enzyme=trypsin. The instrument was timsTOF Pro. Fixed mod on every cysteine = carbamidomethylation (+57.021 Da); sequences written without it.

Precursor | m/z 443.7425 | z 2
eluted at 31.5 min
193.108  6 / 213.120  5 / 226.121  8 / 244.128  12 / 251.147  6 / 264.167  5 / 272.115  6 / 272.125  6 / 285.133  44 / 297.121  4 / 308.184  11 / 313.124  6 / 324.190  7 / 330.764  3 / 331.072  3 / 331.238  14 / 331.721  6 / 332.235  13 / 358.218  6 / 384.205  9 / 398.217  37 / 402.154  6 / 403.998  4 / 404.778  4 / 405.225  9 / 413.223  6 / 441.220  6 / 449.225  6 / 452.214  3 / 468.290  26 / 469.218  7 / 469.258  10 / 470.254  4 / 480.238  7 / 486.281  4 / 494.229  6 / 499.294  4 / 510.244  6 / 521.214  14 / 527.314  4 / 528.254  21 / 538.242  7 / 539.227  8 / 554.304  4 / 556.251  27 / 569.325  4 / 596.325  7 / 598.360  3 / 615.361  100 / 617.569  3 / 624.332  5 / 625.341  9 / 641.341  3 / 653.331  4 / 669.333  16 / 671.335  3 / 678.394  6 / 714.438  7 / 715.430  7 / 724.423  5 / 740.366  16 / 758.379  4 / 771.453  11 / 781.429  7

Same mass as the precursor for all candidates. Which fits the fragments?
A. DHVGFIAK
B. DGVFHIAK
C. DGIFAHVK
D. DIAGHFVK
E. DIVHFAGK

Candidate B, DGVFHIAK.

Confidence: 0.99
Assignments: a3 = 244.13, b3 = 272.13, y5^2 = 308.18, y3 = 331.24, VFH internal = 384.21, FHI internal = 398.22, y4 = 468.29, FHIA internal = 469.26, a5 = 528.25, b5-H2O = 538.24, b5 = 556.25, y5 = 615.36, a6 = 641.34, b6 = 669.33, y6 = 714.44, b7 = 740.37, y7 = 771.45